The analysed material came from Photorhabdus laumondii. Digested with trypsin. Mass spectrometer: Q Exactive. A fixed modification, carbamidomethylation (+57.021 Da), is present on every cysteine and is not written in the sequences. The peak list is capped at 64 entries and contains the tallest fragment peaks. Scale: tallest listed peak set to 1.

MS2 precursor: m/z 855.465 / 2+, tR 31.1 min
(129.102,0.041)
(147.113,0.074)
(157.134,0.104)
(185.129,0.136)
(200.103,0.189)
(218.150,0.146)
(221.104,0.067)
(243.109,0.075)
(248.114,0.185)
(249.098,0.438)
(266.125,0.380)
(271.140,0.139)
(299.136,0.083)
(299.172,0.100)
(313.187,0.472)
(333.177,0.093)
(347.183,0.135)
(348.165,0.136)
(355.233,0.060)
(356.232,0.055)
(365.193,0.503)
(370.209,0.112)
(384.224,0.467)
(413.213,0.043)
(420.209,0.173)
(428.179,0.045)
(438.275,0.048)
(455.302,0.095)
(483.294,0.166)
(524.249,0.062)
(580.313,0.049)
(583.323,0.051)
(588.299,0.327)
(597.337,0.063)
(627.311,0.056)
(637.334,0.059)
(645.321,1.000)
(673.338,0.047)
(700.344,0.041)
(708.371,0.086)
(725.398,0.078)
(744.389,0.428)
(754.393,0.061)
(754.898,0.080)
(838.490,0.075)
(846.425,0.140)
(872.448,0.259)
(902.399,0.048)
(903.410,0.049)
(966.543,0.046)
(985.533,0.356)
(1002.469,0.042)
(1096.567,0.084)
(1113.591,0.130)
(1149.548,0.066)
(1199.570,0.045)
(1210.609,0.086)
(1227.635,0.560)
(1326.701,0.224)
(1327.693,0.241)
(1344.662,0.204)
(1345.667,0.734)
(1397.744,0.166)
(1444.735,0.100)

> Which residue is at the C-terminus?
Lysine, symbol K.

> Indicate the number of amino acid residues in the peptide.
The peptide is 17 residues long.

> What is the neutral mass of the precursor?
Evaluating 2 × (m/z − 1.00728) gives 1708.915 Da.

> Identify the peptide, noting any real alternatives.
LAQAVNQLQVGPASDAK - firm, 99%

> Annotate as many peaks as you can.
129.102 -> y(1)-H2O; 147.113 -> y(1); 157.134 -> a(2); 185.129 -> b(2); 200.103 -> AQ internal; 218.150 -> y(2); 243.109 -> NQ internal; 271.140 -> AQA internal; 299.172 -> QAV internal; 313.187 -> b(3); 333.177 -> y(3); 356.232 -> a(4); 370.209 -> QLQ internal; 384.224 -> b(4); 413.213 -> QAVN internal; 420.209 -> y(4); 455.302 -> a(5); 483.294 -> b(5); 580.313 -> b(6)-NH3; 588.299 -> y(6); 597.337 -> b(6); 627.311 -> y(7)-H2O; 645.321 -> y(7); 708.371 -> b(7)-NH3; 725.398 -> b(7); 744.389 -> y(8); 754.393 -> y(15)-H2O^2; 754.898 -> y(15)-H2O^2 13C; 872.448 -> y(9); 966.543 -> b(9); 985.533 -> y(10); 1096.567 -> y(11)-NH3; 1113.591 -> y(11); 1210.609 -> y(12)-NH3; 1227.635 -> y(12); 1326.701 -> y(13); 1327.693 -> y(13) 13C; 1397.744 -> y(14)
Probable second peptide in the scan: QHVPVFVSDEMVGHK (2+, m/z 854.93): 266.125 -> b(2); 365.193 -> b(3); 700.344 -> y(6); 902.399 -> y(8); 1344.662 -> y(12)